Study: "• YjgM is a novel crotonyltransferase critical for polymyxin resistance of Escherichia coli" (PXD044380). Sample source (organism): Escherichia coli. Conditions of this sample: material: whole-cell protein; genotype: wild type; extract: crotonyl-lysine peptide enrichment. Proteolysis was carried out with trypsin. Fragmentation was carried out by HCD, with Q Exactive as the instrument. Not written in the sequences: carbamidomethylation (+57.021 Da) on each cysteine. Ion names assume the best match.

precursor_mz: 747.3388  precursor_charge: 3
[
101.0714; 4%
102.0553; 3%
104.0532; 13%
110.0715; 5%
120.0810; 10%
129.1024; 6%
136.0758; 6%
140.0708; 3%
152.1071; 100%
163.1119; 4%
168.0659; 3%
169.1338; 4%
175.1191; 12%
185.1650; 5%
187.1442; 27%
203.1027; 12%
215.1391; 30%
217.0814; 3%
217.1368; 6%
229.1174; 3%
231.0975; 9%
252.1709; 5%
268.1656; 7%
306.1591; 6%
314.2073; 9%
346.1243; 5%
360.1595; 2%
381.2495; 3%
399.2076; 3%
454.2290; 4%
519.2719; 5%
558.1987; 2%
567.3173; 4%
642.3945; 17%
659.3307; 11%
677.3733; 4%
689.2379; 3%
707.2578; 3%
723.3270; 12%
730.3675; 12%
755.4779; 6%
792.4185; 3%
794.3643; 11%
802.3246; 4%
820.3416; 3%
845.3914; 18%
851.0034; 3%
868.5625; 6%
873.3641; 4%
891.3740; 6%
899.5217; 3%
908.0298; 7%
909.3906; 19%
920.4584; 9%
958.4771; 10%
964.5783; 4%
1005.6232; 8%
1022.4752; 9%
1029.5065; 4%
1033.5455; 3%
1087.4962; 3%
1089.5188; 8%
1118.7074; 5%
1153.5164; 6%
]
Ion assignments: 175.1191 [y(1) +R] | 306.1591 [y(2) +M] | 519.2719 [y(4) +NV] | 723.3270 [y(6) +GM[+15.9949]] | 794.3643 [y(7) +A] | 909.3906 [y(8) +D] | 1022.4752 [y(9) +L] | 1153.5164 [y(10) +M] | 231.0975 [b(2) +TE] | 707.2578 [b(6)] | 820.3416 [b(7) +L] | 891.3740 [b(8) +A] | 1087.4962 [b(9) +K[+68.0262]] | 659.3307 [y(6)-64] | 730.3675 [y(7)-64] | 845.3914 [y(8)-64] | 958.4771 [y(9)-64] | 1089.5188 [y(10)-64] | 558.1987 [b(5)-18] | 689.2379 [b(6)-18] | 802.3246 [b(7)-18] | 873.3641 [b(8)-18] | 203.1027 [a(2)] | 346.1243 [int. ESE] | 360.1595 [int. MLD] | 381.2495 [int. LAK[+68.0262]] | 399.2076 [int. AK[+68.0262]M] | 102.0553 [E immonium] | 104.0532 [M immonium]
Interpretation: TESEEMLAK[+68.0262]MLDAGM[+15.9949]NVMR [almost certain, 99%]
Chemical formula: C91H154N24O33S4; Monoisotopic mass: 2238.9993 Da; Precursor error: -2.1 ppm; Share of listed intensity explained: 40%; Bond coverage: 12 of 18; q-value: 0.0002; Protein: Pyruvate kinase I (pykF, P0AD62); Stretches of unproven order: T1-E2, S3-M6, G14-M15, N16-V17